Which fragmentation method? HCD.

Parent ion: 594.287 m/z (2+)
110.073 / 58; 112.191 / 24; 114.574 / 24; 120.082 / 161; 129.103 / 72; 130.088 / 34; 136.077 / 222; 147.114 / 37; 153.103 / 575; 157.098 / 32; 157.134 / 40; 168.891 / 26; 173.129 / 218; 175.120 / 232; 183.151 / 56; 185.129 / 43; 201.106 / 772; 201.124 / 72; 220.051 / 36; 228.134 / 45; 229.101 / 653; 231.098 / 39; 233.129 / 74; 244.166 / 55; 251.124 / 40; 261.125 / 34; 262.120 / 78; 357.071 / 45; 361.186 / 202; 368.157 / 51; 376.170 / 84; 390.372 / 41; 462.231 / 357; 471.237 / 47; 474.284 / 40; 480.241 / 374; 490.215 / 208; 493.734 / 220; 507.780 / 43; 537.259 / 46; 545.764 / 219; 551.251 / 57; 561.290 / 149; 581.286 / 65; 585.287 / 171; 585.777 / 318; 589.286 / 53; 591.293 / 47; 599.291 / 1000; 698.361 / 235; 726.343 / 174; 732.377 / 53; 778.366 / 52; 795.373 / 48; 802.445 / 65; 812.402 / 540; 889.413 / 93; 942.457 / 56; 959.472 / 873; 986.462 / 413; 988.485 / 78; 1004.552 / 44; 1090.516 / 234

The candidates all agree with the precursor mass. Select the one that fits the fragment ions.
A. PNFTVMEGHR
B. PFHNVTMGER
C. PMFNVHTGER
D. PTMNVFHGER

C, which is PMFNVHTGER. b and y ions with a match: 3 for A, 4 for B, 15 for C and 4 for D.

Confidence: high, 99%
Explained peaks: 110.073 -> H immonium; 120.082 -> F immonium; 175.120 -> y1; 201.106 -> a2; 229.101 -> b2; 262.120 -> FN internal; 361.186 -> y3; 376.170 -> b3; 462.231 -> y4; 471.237 -> y8-18^2; 480.241 -> y8^2; 490.215 -> b4; 545.764 -> y9^2; 561.290 -> a5; 581.286 -> y5-18; 585.287 -> p-18^2; 585.777 -> p-17^2; 589.286 -> b5; 599.291 -> y5; 698.361 -> y6; 726.343 -> b6; 795.373 -> y7-17; 812.402 -> y7; 942.457 -> y8-17; 959.472 -> y8; 1090.516 -> y9